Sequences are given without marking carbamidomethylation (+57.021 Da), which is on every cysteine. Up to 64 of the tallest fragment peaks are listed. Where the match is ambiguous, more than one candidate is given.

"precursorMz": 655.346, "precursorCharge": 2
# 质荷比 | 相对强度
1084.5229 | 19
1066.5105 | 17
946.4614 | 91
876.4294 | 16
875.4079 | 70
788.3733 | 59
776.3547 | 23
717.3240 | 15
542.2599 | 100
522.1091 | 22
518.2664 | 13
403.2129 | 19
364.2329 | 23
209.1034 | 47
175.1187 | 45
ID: IIHAVEEAQGSR, probability 99%
Modified residues: none; Elemental formula: C55H92N18O19; Cleavages seen: 6 of 11; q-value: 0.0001; Species: Pseudomonas aeruginosa; Measured neutral mass: 1308.677 Da; Residues whose order the peaks leave open: A8-S11
Ions assigned:
542.26 → y10(2+)
946.46 → y9
875.41 → y8
209.10 → HA internal
175.12 → y1
364.23 → b3
776.35 → y7
518.27 → y5

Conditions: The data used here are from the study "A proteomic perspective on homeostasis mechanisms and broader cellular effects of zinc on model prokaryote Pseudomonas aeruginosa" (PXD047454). Species: Pseudomonas aeruginosa PAO1. Proteomic study of how zinc availability affects Pseudomonas aeruginosa, comparing cultures grown in M9 minimal medium with or without 14.2 µM added Zn2+. Strain MPAO1 and a cntM knockout unable to make the zinc-complexing metabolite pseudopaline were used, with biological triplicates analysed by both DDA and DIA. Conditions of this sample: material: cells; medium: M9 minimal medium; time: 16 h (mid-log phase). Cleaved with trypsin. Data acquired on Q Exactive.